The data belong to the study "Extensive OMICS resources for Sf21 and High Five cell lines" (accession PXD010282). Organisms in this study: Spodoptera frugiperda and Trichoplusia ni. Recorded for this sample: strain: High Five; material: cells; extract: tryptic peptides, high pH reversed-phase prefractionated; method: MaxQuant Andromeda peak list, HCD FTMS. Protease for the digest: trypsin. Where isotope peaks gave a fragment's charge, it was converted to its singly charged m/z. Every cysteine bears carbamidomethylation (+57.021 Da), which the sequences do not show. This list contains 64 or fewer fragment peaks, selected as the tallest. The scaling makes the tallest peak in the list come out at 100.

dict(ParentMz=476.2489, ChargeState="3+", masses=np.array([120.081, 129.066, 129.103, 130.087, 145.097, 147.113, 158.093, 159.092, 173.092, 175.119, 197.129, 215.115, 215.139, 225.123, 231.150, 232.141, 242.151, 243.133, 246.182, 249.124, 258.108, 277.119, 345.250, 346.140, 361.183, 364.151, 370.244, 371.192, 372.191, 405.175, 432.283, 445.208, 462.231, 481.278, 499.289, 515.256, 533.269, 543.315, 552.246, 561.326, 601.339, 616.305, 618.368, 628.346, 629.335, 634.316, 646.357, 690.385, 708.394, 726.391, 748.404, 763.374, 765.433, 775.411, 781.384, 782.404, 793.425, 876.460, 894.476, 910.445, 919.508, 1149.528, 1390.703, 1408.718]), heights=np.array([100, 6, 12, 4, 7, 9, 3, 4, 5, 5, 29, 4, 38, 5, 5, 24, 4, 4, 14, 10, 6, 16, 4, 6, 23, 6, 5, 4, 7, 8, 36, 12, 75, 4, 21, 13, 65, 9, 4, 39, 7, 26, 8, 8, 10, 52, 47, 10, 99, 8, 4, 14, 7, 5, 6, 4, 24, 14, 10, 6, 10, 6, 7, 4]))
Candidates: {"KLQEFFTATEGR": 0.99}
Modified residues: none | Theoretical neutral mass: 1425.7252 Da | Cleavages seen: 9 of 11 | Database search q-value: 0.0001 | Protein match: 5'-deoxynucleotidase HDDC2 (LOC113501642, A0A7E5WDV7) | Protein positions: 159-170 | Order taken from the database: K1-Q3
Peak identities: 175.119 = y1, 232.141 = y2, 361.183 = y3, 462.231 = y4, 533.269 = y5, 634.316 = y6, 781.384 = y7, 370.244 = b3, 499.289 = b4, 646.357 = b5, 793.425 = b6, 894.476 = b7, 158.093 = y1-17, 215.115 = y2-17, 445.208 = y4-17, 515.256 = y5-18, 616.305 = y6-18, 763.374 = y7-18, 910.445 = y8-18, 481.278 = b4-18, 628.346 = b5-18, 629.335 = b5-17, 775.411 = b6-18, 876.460 = b7-18, 765.433 = a6, 145.097 = int TA-28, 173.092 = int TA, 242.151 = int LQ, 249.124 = int FT, 258.108 = int QE, 277.119 = int EF, 371.192 = int LQE, 405.175 = int QEF, 552.246 = int QEFF, 120.081 = imm(F)